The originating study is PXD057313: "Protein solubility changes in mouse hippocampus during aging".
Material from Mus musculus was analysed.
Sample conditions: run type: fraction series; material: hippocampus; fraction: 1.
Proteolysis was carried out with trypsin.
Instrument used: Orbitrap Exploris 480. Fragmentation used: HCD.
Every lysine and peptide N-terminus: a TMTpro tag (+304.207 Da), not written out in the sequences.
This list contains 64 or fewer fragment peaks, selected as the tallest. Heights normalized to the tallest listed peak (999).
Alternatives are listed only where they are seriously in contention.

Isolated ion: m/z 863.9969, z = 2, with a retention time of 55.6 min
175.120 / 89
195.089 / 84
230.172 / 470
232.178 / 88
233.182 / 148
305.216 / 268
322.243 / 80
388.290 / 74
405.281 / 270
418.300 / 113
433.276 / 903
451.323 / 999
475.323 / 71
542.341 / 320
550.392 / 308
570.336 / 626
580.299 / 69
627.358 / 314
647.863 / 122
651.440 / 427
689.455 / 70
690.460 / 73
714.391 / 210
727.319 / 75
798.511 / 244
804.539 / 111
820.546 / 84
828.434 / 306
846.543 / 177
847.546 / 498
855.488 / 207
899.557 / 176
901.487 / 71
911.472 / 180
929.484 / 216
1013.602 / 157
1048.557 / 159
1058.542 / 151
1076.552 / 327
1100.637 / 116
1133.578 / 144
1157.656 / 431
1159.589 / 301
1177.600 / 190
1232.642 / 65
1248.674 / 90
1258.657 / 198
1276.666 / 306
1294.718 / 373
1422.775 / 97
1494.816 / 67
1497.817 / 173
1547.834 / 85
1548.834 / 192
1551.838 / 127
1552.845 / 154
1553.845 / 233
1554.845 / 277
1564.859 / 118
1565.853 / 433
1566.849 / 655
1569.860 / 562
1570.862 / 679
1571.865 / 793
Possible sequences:
#1 QHGSNTFTVK, 99%
Modified residues: only the fixed ones; Elemental formula: C64[13C]14H125N17[15N]4O22; Calculated mass: 1725.9659 Da; Bonds covered: 9 of 9; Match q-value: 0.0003; Protein: Myc box-dependent-interacting protein 1 (Bin1, O08539); Residues the ladder does not order: none
Peak annotations:
451.32 → y1
550.39 → y2
651.44 → y3
798.51 → y4
899.56 → y5
1013.60 → y6
1100.64 → y7
1157.66 → y8
1294.72 → y9
647.86 → y9²⁺
433.28 → b1
570.34 → b2
627.36 → b3
714.39 → b4
828.43 → b5
929.48 → b6
1076.55 → b7
1177.60 → b8
1276.67 → b9
911.47 → b6-H2O
1058.54 → b7-H2O
1159.59 → b8-H2O
580.30 → b8-H2O²⁺
1258.66 → b9-H2O
405.28 → a1
542.34 → a2
901.49 → a6
1048.56 → a7
1248.67 → a9
855.49 → precursor-NH3²⁺
195.09 → internal HG
305.22 → intact tag